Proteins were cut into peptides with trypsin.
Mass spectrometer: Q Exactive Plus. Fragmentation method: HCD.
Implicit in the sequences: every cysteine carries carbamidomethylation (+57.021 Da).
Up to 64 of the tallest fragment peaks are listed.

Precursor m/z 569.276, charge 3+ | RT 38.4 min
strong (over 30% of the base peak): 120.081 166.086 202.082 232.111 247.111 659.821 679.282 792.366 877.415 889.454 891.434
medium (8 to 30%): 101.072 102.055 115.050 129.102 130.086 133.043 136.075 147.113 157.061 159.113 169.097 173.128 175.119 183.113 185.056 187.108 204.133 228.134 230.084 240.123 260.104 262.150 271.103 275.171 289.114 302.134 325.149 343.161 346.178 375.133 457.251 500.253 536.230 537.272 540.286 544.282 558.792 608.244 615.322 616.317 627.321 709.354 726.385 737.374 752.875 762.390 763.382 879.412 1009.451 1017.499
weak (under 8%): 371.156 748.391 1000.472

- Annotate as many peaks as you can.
  - 147.11: y1 +K
- 204.13: y2 +G
- 275.17: y3 +A
- 540.29: y5 +HQ
- 627.32: y6 +S
- 726.39: y7 +V
- 889.45: y8 +Y
- 1017.50: y9 +Q
- 558.79: y10 2+ +V
- 616.32: y11 2+ +D
- 659.82: y12 2+ +S
- 709.35: y13 2+ +V
- 752.88: y14 2+ +S
- 202.08: b2 +SN
- 289.11: b3 +S
- 129.10: y1-H2O
- 130.09: y1-NH3
- 187.11: y2-NH3
- 1000.47: y9-NH3
- 500.25: y9-H2O 2+
- 185.06: b2-NH3
- 271.10: b3-H2O
- 371.16: b4-NH3
- 302.13: internal VSD
- 343.16: internal DVQ
- 101.07: immonium Q
- 136.08: immonium Y

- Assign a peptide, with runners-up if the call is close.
  SNSVSDVQYVSHQAGK
Certainty: 99%
Probably mixed in: CVDFASGPQR/2 at m/z 568.76, with y1 175.12, b2 260.10, b3 375.13, y4 457.25, y5 544.28, y6 615.32, y7 762.39, y8 877.42